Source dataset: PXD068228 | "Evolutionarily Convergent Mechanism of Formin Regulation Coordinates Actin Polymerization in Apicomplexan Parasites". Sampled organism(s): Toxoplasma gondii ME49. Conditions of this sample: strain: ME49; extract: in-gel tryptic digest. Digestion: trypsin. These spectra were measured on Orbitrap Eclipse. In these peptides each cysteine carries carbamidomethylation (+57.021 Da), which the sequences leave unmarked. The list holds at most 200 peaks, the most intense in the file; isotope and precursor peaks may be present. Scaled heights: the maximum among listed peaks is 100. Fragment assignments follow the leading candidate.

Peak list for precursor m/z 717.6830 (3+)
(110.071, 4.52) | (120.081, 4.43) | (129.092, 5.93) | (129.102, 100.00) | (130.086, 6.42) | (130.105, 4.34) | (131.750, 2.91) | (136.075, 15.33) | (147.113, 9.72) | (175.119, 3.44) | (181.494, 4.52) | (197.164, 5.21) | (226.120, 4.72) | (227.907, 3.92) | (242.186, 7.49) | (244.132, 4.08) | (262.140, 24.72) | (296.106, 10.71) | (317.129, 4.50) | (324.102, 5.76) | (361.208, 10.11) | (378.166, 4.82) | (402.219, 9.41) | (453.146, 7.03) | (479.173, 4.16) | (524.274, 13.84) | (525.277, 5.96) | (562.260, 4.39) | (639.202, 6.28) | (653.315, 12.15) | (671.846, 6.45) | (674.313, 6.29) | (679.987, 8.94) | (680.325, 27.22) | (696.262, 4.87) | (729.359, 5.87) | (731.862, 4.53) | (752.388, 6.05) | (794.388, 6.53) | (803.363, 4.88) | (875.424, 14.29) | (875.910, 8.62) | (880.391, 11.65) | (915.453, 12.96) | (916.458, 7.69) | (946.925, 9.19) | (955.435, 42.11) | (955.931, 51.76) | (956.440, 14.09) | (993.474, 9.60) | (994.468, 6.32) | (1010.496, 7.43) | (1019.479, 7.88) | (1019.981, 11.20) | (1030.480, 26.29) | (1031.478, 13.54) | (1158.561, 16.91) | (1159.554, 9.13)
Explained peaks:
  129.102 y(1)-H2O
  130.086 y(1)-NH3
  130.105 y(1)-H2O isotope
  136.075 imm. Y
  147.113 y(1)
  242.186 b(2)
  244.132 y(2)-H2O
  262.140 y(2)
  296.106 CY-CO internal
  324.102 CY internal
  361.208 y(3)
  378.166 DYV internal
  402.219 b(3)
  453.146 CYE internal
  524.274 y(4)
  525.277 y(4) isotope
  653.315 y(5)
  671.846 y(11)++
  679.987 y(16)+++
  729.359 y(12)++
  752.388 y(6)
  875.424 y(14)++
  880.391 b(7)
  915.453 y(7)
  916.458 y(7) isotope
  946.925 y(15)-NH3++
  955.435 y(15)++
  955.931 y(15)++ isotope
  956.440 y(15)++ 2nd isotope
  993.474 b(8)
  1019.479 y(16)++
  1019.981 y(16)++ isotope
  1030.480 y(8)
  1031.478 y(8) isotope
  1158.561 y(9)
  1159.554 y(9) isotope
Top hit: IKCYEDALKDYVEYVDK
Confidence: 99%
Modifications: only the fixed ones
Chemical formula: C97H147N21O32S
Monoisotopic mass: 2150.0242 Da
Precursor error: +1.4 ppm
Intensity explained: 80%
Bonds covered: 15 of 16
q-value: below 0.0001
Species: Toxoplasma gondii
Precursor neutral mass: 2150.027 Da
Residues whose order the peaks leave open: Y4-E5